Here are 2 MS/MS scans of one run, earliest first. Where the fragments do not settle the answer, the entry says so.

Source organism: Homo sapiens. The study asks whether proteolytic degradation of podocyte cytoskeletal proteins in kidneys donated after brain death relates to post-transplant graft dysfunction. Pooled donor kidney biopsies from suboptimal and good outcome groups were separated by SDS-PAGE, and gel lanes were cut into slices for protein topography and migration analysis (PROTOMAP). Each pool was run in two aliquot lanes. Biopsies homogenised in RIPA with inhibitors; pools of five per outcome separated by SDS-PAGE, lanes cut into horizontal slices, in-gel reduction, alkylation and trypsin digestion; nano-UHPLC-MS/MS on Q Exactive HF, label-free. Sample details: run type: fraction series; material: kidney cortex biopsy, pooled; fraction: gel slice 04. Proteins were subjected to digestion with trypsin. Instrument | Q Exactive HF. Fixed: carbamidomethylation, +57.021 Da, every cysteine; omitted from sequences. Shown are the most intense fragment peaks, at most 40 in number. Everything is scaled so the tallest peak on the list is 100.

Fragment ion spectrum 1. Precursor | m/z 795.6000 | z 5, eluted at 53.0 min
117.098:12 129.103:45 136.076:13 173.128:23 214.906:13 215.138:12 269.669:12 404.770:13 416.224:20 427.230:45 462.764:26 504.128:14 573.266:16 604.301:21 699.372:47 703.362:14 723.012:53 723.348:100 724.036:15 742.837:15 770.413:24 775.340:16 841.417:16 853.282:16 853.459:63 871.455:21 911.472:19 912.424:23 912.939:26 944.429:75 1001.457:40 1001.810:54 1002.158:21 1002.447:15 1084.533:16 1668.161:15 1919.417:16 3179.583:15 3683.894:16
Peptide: TSRAPSVATVGSICDLNLKIPEINSSDM[+15.9949]SAHVTSPSGR picked at isotope +3 - tentative; else TSRAPSVATVGSICDLNLKIPEIN[+0.9840]SSDM[+15.9949]SAHVTSPSGR picked at isotope +2 - doubtful; else TSRAPSVATVGSICDLN[+0.9840]LKIPEINSSDM[+15.9949]SAHVTSPSGR picked at isotope +2 - doubtful
The 1 Da shift has two readings: isotope or deamidation.
Peaks accounted for (first sequence): 604.301 -> y6, 703.362 -> y7, 911.472 -> y9, 573.266 -> y11 2+, 944.429 -> y18 2+, 416.224 -> b4, 699.372 -> b7, 770.413 -> b8, 871.455 -> b9, 912.424 -> y18-CH4SO 2+, 853.459 -> b9-H2O, 427.230 -> b9-H2O 2+

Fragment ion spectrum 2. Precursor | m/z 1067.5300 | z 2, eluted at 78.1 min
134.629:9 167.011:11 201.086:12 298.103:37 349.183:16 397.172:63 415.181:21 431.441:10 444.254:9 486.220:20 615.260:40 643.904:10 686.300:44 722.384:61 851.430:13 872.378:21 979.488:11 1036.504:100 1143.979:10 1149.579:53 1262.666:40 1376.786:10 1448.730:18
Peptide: [+42.0106]-DASVAEAWLLGQEPYLSSR - fairly confident
Modifications: acetylation on the N-terminus | Calculated monoisotopic mass: 2133.0378 Da | Precursor mass error: +3.6 ppm | Matched intensity: 91% | Taxon: Homo sapiens
Peaks accounted for: 349.183 -> y3, 722.384 -> y6, 851.430 -> y7, 979.488 -> y8, 1036.504 -> y9, 1149.579 -> y10, 1262.666 -> y11, 1448.730 -> y12, 415.181 -> b4, 486.220 -> b5, 615.260 -> b6, 686.300 -> b7, 872.378 -> b8, 444.254 -> y4-H2O, 298.103 -> b3-H2O, 397.172 -> b4-H2O, 201.086 -> a2